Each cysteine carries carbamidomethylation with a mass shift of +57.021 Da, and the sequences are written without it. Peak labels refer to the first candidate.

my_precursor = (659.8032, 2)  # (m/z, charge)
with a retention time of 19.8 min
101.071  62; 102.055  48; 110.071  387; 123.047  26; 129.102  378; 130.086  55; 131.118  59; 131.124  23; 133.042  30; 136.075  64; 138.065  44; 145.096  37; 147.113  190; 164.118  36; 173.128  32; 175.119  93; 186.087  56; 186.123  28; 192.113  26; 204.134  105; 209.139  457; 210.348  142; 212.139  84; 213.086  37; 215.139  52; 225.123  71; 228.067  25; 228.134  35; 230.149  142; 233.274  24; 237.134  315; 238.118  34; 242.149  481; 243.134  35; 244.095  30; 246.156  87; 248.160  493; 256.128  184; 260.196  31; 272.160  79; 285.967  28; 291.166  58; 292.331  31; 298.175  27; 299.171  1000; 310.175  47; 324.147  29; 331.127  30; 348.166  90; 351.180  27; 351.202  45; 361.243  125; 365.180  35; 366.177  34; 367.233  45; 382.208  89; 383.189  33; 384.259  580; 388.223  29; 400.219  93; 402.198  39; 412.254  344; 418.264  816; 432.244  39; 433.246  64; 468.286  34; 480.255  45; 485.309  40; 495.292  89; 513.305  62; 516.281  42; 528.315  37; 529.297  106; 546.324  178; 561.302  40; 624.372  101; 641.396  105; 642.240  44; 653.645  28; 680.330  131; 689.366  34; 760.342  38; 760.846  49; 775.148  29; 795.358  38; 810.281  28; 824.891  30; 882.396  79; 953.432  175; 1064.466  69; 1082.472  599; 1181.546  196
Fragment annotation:
y10+	1082.47
a2+	209.14
imm(H)	110.07
b2+	237.13
y11+	1181.55
y9+	953.43
y6+	680.33
y1+	175.12
b3-H2O+	348.17
y2+	246.16
y8+	882.40
y10-H2O+	1064.47
imm(Y)	136.08
imm(E)	102.06
y4+	480.26
y7+	795.36
b3+	366.18
Proposed peptide: HVEASDAEAYAR
Posterior probability: 0.99
Other candidates: none found
Intensity explained: 27%
From protein: Ras-related protein Rab-21 (LOC116289400, A0A6P8HAK0)
Order not fixed by the main ion series: A7-E8, A9-Y10

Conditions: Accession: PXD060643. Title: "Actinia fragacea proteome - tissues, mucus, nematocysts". Sample organism: Actinia fragacea. Digestion protease: trypsin. Data acquired on Q Exactive HF.